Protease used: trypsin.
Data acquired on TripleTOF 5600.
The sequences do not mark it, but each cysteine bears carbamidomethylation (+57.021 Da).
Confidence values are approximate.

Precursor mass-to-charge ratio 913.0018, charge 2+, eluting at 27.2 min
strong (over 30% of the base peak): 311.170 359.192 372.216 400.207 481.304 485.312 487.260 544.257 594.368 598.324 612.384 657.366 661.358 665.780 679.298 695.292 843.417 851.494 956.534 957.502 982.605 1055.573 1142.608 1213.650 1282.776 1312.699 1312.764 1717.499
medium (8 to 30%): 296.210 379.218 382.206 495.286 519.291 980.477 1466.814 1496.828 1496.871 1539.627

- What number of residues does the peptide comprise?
  Its length is 18 residues.

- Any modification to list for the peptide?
  No, none.

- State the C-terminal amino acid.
  K, that is, lysine.

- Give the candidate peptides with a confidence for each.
  #1 NLTAIVASVLDAIGQDPK (98%)

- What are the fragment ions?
  311.170: b3-H2O
359.192: y3
382.206: b4-H2O
400.207: b4
487.260: y4
495.286: b5-H2O
519.291: y10-H2O++
544.257: y5
594.368: b6-H2O
598.324: y12-H2O++
612.384: b6
657.366: y6
843.417: y8
851.494: b9-H2O
956.534: y9
982.605: b10
1055.573: y10
1142.608: y11
1213.650: y12
1312.699: y13
1466.814: b15
1496.828: y15

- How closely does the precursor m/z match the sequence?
  The error is -5.6 ppm, given a calculated m/z of 913.0069.

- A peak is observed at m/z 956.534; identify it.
  The m/z 956.534 peak is y9, meaning the last 9 residues (LDAIGQDPK), charge 1+.

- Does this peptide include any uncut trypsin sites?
  None present.

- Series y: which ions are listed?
  y3, y4, y5, y6, y8, y9, y10, y11, y12, y13 and y15.